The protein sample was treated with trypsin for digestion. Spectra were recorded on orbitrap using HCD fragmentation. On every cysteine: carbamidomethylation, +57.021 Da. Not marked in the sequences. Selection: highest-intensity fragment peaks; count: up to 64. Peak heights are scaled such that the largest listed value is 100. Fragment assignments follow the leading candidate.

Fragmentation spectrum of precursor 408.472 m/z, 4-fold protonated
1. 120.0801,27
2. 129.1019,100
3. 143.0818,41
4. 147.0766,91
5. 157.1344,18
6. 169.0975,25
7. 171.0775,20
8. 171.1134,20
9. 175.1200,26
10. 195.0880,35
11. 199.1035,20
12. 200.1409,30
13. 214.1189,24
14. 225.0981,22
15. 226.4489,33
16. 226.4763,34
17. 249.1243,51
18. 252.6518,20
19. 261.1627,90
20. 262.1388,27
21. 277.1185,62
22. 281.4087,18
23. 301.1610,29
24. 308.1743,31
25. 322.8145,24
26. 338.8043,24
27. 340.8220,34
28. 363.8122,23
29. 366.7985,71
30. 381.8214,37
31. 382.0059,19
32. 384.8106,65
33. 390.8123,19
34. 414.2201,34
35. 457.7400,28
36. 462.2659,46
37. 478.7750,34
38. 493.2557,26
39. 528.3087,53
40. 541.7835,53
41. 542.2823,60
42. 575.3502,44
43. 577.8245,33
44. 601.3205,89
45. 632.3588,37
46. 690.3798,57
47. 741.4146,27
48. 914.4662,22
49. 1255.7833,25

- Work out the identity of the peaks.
  175.1200 is y1, 462.2659 is y4, 575.3502 is y5, 690.3798 is y6, 414.2201 is y7^2, 914.4662 is y8, 457.7400 is y8^2, 493.2557 is y9^2, 541.7835 is y10^2, 171.1134 is b2, 308.1743 is b3, 542.2823 is y10^2 13C

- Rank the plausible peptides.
  LGHQIPASHDLSSLR (almost certain)

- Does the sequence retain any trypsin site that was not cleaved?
  No.

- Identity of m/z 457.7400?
  You are looking at y8^2 at m/z 457.7400, which corresponds to the last 8 residues (SHDLSSLR), charge 2+.